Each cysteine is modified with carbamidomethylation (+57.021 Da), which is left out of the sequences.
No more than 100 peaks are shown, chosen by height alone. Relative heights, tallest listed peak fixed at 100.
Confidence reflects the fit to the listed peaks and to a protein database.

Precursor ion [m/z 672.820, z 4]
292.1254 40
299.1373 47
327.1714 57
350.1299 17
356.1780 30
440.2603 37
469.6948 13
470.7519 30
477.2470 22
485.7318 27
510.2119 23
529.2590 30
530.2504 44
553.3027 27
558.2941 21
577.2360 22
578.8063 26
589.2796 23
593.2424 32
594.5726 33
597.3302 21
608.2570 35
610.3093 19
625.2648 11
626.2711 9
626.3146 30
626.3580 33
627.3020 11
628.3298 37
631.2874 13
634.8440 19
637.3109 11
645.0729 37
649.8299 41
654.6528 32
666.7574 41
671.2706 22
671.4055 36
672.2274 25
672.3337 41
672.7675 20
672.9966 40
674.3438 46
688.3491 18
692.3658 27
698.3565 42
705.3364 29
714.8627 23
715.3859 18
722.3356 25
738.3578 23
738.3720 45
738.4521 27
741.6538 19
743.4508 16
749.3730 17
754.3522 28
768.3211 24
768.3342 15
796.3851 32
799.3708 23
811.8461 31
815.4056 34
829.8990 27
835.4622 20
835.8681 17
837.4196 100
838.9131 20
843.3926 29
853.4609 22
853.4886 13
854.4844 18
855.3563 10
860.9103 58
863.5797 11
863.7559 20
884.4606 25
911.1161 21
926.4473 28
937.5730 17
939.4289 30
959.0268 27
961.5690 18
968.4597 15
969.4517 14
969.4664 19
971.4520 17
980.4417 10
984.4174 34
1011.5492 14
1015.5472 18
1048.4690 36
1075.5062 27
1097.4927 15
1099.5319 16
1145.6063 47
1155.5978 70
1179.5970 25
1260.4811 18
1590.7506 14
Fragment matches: y8²⁺ = 470.7519; b5 = 625.2648; b5 M+1 = 626.2711; y12²⁺ = 634.8440; y13²⁺ = 714.8627; b6 = 738.3578; y6 = 738.4521; y14²⁺ = 796.3851; y7-H2O = 835.4622; b7 = 837.4196; y7 = 853.4886; y15²⁺ = 860.9103; y16²⁺ = 926.4473; b8 = 968.4597; y9 = 1011.5492; b9 = 1097.4927; y11 = 1155.5978
Top candidate: EHTAWLVMEYCLGSASDLLEVHK - very high
Modified residues: only the fixed ones; Monoisotopic mass: 2687.2724 Da; Matched intensity: 19%; Backbone bonds with an ion: 12 of 22; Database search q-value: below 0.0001; Neutral mass: 2687.251 Da; Order taken from the database: E1-W5, G13-S14, L18-K23

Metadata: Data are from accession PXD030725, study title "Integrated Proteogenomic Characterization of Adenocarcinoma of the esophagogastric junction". Taxon: Homo sapiens. Experimental condition: material: esophagogastric junction tissue. Digestion of the proteins employed trypsin. The peptides were measured on autoflex.